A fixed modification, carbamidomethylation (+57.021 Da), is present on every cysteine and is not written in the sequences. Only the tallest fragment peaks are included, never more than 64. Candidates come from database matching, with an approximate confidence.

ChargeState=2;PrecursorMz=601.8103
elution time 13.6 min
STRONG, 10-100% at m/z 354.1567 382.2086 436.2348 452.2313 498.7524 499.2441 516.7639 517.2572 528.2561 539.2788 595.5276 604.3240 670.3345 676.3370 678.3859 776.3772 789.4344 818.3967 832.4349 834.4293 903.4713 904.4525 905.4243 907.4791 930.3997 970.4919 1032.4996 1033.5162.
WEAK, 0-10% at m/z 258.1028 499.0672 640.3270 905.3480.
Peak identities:
y5 539.2788
y6 676.3370
y8 832.4349
y9 903.4713
y9++ 452.2313
y10 1032.4996
y10++ 516.7639
Sequence: AVEAGVHAYASK (90%)
Chemical formula: C53H83N15O17
Calculated mass: 1201.6091 Da
Share of listed intensity explained: 47%

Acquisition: Organism of origin: Flavobacterium johnsoniae. Recorded for this sample: medium: CYE medium. For digestion, trypsin was used. The instrument used was timsTOF Pro.